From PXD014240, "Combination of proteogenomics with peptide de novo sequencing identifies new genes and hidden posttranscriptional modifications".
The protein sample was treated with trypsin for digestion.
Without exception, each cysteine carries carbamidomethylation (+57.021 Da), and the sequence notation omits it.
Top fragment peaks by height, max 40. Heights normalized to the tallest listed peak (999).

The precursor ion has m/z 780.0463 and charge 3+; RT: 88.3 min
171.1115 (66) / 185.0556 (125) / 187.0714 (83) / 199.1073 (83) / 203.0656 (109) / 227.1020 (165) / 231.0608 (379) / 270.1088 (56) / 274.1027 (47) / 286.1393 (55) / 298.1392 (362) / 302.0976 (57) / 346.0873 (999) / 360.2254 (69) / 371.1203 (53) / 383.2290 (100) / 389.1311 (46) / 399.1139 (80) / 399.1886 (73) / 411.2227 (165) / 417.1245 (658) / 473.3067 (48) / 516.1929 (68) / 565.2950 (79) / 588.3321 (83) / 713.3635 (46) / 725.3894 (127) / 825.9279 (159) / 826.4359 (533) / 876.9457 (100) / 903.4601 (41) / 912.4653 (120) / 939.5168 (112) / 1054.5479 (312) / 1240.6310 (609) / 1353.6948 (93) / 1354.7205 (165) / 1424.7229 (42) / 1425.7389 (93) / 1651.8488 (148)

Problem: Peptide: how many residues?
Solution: Residue count: 21.

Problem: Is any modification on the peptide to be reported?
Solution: Yes, the following: deamidation on N17.

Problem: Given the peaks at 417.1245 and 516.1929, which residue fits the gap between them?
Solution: The separation is 99.0684, consistent with valine (V) at residue mass 99.0684.

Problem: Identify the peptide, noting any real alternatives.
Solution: DDDAVATPEAIWDLTHN[+0.9840]INVK (prob. 0.98)

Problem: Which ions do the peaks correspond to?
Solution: 346.0873 [b3]; 417.1245 [b4]; 1240.6310 [y10]; 826.4359 [y7]; 231.0608 [b2]; 298.1392 [int PEA]; 1054.5479 [y9]; 411.2227 [int PEAI]; 227.1020 [int PE]; 825.9279 [y14^2]; 725.3894 [y6]; 939.5168 [y8]; 203.0656 [a2]; 1353.6948 [y11]; 187.0714 [int DA]; 588.3321 [y5]; 199.1073 [int TP]; 399.1139 [b4-H2O]; 399.1886 [int ATPE]; 360.2254 [y3]; 516.1929 [b5]; 171.1115 [int AV]; 302.0976 [int DDA]; 286.1393 [int DAV]; 473.3067 [y4]; 389.1311 [a4]; 903.4601 [y16-NH3^2]

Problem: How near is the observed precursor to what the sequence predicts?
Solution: That is an error of +2.0 ppm, since the calculated m/z is 780.0448.

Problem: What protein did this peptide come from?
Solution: Uncharacterized protein (SMACR_05988, A0A8S8ZXA1), residues 101 to 121.

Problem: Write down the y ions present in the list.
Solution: y3, y4, y5, y6, y7, y8, y9, y10, y11 and y14.